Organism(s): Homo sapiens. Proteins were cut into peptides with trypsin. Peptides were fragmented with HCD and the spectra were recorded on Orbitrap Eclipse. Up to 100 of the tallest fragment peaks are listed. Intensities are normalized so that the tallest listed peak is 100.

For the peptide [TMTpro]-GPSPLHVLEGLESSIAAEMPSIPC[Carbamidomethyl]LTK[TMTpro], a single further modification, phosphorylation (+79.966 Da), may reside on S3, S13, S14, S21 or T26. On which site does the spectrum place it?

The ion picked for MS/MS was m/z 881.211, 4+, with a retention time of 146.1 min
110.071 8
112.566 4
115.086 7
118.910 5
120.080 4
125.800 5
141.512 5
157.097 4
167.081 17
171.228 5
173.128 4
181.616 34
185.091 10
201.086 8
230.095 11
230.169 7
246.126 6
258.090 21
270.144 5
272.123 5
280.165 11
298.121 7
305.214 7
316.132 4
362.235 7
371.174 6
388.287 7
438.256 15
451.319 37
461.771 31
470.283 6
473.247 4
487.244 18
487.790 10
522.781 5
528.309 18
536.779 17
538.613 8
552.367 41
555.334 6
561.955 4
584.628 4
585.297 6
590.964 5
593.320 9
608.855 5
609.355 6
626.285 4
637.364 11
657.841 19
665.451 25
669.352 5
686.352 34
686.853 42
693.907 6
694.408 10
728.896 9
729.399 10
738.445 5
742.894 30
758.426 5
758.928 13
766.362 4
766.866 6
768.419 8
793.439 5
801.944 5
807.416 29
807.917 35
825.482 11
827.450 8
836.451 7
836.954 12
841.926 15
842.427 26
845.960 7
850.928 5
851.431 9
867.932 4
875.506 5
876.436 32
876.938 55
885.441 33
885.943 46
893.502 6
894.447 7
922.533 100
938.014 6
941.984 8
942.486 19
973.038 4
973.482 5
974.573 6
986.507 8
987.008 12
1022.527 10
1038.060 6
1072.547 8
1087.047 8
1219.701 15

Assigned site S3: [TMTpro]-GPS[Phospho]PLHVLEGLESSIAAEMPSIPC[Carbamidomethyl]LTK[TMTpro]. Compatible with b10²⁺ at 686.352, b11²⁺ at 742.894 and b12²⁺ at 807.416: S3. Not compatible: S13. S3, not S14, is consistent with b10²⁺ at 686.352, b11²⁺ at 742.894 and b12²⁺ at 807.416. The site that agrees with b10²⁺ at 686.352, b11²⁺ at 742.894 and b12²⁺ at 807.416 is S3 and not S21.

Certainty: 99%
Peak assignments: Imm-H (110.071); int PS-CO (157.097); int PS-H2O (167.081); int PS (185.091); int AE (201.086); int PC[Carbamidomethyl]-CO (230.095); int PC[Carbamidomethyl] (258.090); int AAE (272.123); int MPS-H2O (298.121); whole tag (305.214); int MPS (316.132); b1 (362.235); int IPC[Carbamidomethyl] (371.174); b6-H3PO4²⁺ (438.256); y1 (451.319); y5²⁺ (461.771); b6²⁺ (487.244); b7-H3PO4²⁺ (487.790); b3-H3PO4 (528.309); b7²⁺ (536.779); y2 (552.367); b8²⁺ (593.320); b9-H3PO4²⁺ (608.855); b9-H3PO4²⁺ iso1 (609.355); b3 (626.285); b10-H3PO4²⁺ (637.364); b9²⁺ (657.841); y3 (665.451); b10²⁺ (686.352); b10²⁺ iso1 (686.853); b11-H3PO4²⁺ (693.907); b11-H3PO4²⁺ iso1 (694.408); b5-H3PO4 (738.445); b11²⁺ (742.894); b12-H3PO4²⁺ (758.426); b13-H3PO4²⁺ (801.944); b12²⁺ (807.416); b12²⁺ iso1 (807.917); y4 (825.482); b13-H2O²⁺ (841.926); b13-H2O²⁺ iso1 (842.427); b13²⁺ (850.928); b13²⁺ iso1 (851.431); b6-H3PO4 (875.506); b14-H2O²⁺ (885.441); b14-H2O²⁺ iso1 (885.943); b14²⁺ (894.447); y5 (922.533); b15-H2O²⁺ (941.984); b17-H3PO4²⁺ (973.038); b6 (973.482); b7-H3PO4 (974.573); b16²⁺ (986.507); b16²⁺ iso1 (987.008); b7 (1072.547); y8 (1219.701)